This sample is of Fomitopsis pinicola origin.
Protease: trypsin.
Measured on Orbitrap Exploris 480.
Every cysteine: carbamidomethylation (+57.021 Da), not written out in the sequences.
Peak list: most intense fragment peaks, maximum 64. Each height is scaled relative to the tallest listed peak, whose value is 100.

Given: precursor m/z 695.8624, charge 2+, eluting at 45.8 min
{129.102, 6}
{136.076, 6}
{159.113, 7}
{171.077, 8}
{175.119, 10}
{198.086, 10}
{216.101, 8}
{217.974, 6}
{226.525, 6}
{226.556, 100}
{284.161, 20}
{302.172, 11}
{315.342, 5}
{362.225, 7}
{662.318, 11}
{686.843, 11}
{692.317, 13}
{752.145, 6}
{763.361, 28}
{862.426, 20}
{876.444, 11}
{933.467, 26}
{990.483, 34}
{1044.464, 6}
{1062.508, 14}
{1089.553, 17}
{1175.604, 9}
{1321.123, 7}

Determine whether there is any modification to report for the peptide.
Negative.

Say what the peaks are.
{"175.119": "y1 +R", "692.317": "y6", "763.361": "y7 +A", "876.444": "y8 +I", "990.483": "y9 +N", "1089.553": "y10 +V", "302.172": "b3 +STI", "171.077": "b2-H2O", "284.161": "b3-H2O"}

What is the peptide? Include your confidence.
{"STIVNIASAEETR": "99%"}

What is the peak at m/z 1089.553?
Ion y10 is the peak at m/z 1089.553: the last 10 residues (VNIASAEETR), charge 1+.